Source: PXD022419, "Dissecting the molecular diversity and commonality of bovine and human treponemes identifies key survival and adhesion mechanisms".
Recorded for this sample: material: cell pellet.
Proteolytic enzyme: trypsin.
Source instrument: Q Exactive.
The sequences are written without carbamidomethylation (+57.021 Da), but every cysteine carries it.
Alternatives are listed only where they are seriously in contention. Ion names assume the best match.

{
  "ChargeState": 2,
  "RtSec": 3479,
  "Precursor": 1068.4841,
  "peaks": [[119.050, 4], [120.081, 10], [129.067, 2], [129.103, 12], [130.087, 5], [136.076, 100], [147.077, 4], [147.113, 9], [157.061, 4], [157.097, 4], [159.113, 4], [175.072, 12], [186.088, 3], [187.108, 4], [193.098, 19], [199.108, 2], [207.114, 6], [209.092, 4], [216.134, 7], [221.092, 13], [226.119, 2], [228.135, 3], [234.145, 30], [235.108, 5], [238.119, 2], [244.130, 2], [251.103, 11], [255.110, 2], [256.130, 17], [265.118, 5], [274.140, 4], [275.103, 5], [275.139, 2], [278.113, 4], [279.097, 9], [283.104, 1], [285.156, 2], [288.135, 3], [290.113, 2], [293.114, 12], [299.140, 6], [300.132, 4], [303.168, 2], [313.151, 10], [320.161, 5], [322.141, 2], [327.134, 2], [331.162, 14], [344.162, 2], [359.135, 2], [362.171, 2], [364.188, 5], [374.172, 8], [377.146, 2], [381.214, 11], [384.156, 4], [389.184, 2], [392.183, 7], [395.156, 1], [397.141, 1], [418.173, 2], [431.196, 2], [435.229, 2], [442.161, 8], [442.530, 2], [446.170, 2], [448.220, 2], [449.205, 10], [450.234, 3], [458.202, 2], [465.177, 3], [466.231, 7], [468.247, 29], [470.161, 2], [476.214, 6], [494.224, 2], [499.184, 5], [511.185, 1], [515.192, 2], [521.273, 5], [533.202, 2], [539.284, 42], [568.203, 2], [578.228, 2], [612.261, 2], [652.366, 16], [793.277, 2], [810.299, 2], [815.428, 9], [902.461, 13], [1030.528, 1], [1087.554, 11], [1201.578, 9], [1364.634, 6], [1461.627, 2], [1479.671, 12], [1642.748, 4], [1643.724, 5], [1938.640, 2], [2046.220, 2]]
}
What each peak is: 147.113 is y1 +K, 234.145 is y2 +S, 381.214 is y3 +F, 468.247 is y4 +S, 539.284 is y5 +A, 652.366 is y6 +I, 815.428 is y7 +Y, 902.461 is y8 +S, 1030.528 is y9 +Q, 1087.554 is y10 +G, 1201.578 is y11 +N, 1364.634 is y12 +Y, 1479.671 is y13 +D, 1642.748 is y14 +Y, 175.072 is b2 +SS, 274.140 is b3 +V, 331.162 is b4 +G, 494.224 is b5 +Y, 129.103 is y1-18, 130.087 is y1-17, 216.134 is y2-18, 364.188 is y3-17, 450.234 is y4-18, 521.273 is y5-18, 157.061 is b2-18, 256.130 is b3-18, 313.151 is b4-18, 476.214 is b5-18, 147.077 is a2, 303.168 is a4, 466.231 is a5, 157.097 is internal-VG, 159.113 is internal-SV-28, 186.088 is internal-GQ, 187.108 is internal-SV, 193.098 is internal-GY-28, 207.114 is internal-SF-28, 221.092 is internal-GY, 226.119 is internal-SVG-18, 235.108 is internal-SF, 244.130 is internal-SVG, 251.103 is internal-SY, 278.113 is internal-YN, 279.097 is internal-YD, 299.140 is internal-YY-28, 300.132 is internal-NGQ, 320.161 is internal-VGY, 322.141 is internal-SFS, 327.134 is internal-YY, 384.156 is internal-GYY, 442.161 is internal-YYD, 499.184 is internal-GYYD, 120.081 is imm. F, 136.076 is imm. Y
Ranking: {"SSVGYYDYNGQSYIASFSK": 0.99}
Modifications: none; Elemental formula: C97H134N22O33; Theoretical neutral mass: 2134.9484 Da; Precursor error: +2.5 ppm; Backbone bonds with an ion: 17 of 18; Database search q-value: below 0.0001; Observed mass: 2134.954 Da